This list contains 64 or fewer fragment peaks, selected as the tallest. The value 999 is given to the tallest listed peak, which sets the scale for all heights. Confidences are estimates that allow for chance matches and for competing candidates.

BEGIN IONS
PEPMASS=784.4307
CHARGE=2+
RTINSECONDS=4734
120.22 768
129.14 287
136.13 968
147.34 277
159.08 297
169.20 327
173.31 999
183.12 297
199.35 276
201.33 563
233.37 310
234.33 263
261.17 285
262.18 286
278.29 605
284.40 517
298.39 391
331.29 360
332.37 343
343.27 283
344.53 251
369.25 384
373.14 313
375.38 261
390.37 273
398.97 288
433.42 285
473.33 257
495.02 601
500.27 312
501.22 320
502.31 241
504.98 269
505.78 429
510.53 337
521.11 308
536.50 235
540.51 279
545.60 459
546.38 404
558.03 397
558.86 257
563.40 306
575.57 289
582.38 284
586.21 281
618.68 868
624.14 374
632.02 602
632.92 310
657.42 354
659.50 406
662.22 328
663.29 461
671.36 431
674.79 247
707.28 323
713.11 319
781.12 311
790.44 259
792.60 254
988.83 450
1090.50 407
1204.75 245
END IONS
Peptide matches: {"SIYNPVIYIMLNK": 0.99}
PTMs: none
Formula: C74H118N16O19S
Mass error: -0.7 ppm
Cleavages seen: 7 of 12
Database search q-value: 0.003
Source protein: Rhodopsin (Rho, P15409)
Organism: Mus musculus
Observed mass: 1566.847 Da
Termini: one end was not made by the enzyme
Residues whose order the peaks leave open: S1-I2, N4-P5, I7-Y8, I9-L11
Peak identities: 136.13 imm(Y); 147.34 y_1; 173.31 a_2; 201.33 b_2; 261.17 y_2; 575.57 b_5; 618.68 y_5; 674.79 b_6; 1204.75 y_10

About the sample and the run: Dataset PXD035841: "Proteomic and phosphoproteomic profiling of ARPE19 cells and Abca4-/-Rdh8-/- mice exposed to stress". Organisms in this study: Homo sapiens and Mus musculus. Cleavage enzyme: trypsin. Spectra were acquired by HCD fragmentation; the instrument was Orbitrap Fusion Lumos. Fragments were measured at unit resolution, so match them within 0.5 m/z.